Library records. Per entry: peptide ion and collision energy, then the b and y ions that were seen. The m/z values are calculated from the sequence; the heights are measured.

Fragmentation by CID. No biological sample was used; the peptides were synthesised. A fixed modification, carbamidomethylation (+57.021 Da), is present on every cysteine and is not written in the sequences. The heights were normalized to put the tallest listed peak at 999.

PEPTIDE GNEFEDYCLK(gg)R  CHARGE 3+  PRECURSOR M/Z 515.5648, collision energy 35
172.072	80	b2
175.119	20	y1
209.132	10	y2^2
265.674	30	y3^2
301.114	80	b3
345.689	90	y4^2
417.257	70	y2
427.221	250	y5^2
448.183	30	b4
484.735	270	y6^2
530.341	70	y3
549.256	779	y7^2
577.225	20	b5
622.790	999	y8^2
685.788	10	b10^2
687.311	490	y9^2
690.372	40	y4
692.252	30	b6
853.435	10	y5
855.316	10	b7

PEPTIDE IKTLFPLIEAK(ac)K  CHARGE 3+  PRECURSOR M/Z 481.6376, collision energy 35
147.113	10	y1
242.186	40	b2
259.153	20	y4^2
302.197	20	b5^2
315.695	420	y5^2
317.218	50	y2
343.234	10	b3
350.723	290	b6^2
388.255	300	y3
407.265	639	b7^2
420.763	889	y7^2
456.318	90	b4
463.807	729	b8^2
494.297	260	y8^2
517.298	999	y4
528.329	110	b9^2
563.847	20	b10^2
601.363	80	y10^2
603.386	370	b5
630.382	879	y5
648.900	40	b11^2
665.411	80	y11^2
700.439	80	b6
743.466	100	y6
813.523	360	b7
840.519	60	y7
926.607	40	b8

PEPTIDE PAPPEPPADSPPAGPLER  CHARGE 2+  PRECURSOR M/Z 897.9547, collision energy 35
492.245	20	b5
652.336	40	y13^2
813.910	999	y16^2
836.462	20	y8
849.428	10	y17^2
872.415	20	b9
923.495	80	y9
1303.664	100	y13
1529.759	20	y15

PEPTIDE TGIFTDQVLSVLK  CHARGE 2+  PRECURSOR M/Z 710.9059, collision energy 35
260.197	90	y2
272.160	180	b3
359.265	70	y3
419.229	90	b4
446.297	629	y4
520.277	60	b5
559.381	270	y5
575.329	190	y10^2
631.871	210	y11^2
635.304	80	b6
658.450	140	y6
660.382	20	y12^2
763.362	30	b7
786.508	180	y7
862.430	150	b8
901.535	490	y8
975.515	370	b9
1002.583	849	y9
1062.547	50	b10
1149.651	999	y10
1161.615	50	b11
1262.735	20	y11
1274.699	120	b12